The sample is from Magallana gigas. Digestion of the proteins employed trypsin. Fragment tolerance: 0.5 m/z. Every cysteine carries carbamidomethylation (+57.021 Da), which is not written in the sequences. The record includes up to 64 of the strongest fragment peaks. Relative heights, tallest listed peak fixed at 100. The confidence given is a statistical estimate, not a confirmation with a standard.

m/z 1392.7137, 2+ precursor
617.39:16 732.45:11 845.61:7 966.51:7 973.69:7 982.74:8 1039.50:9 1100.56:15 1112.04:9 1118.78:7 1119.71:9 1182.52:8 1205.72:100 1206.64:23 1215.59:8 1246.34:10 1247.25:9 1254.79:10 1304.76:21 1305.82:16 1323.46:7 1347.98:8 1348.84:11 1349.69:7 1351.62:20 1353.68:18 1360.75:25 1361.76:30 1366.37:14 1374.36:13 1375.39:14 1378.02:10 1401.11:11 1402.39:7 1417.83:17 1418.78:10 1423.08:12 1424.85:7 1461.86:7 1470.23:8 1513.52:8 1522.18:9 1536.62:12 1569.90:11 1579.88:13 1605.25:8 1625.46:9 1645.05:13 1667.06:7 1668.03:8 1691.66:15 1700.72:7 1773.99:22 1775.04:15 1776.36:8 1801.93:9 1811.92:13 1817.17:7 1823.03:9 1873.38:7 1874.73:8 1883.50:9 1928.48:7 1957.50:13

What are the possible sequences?
#1 ELNIDPTEVENLLVSCILDSAINGR [99%]

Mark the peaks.
y6 617.39
y7 732.45
y8 845.61
y20(2+) or y10-H2O 1100.56
y10 1118.78
y11 1205.72
y11 iso1 1206.64
b11 1254.79
y12 1304.76
y12 iso1 1305.82
y13 1417.83
y13 iso1 1418.78
b14 1579.88
y15 1645.05
b15 1667.06
b15 iso1 1668.03
y16 1773.99
y16 iso1 1775.04

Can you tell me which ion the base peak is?
The annotation at m/z 1205.72 is y11, which stands for the last 11 residues (SCILDSAINGR), charge 1+.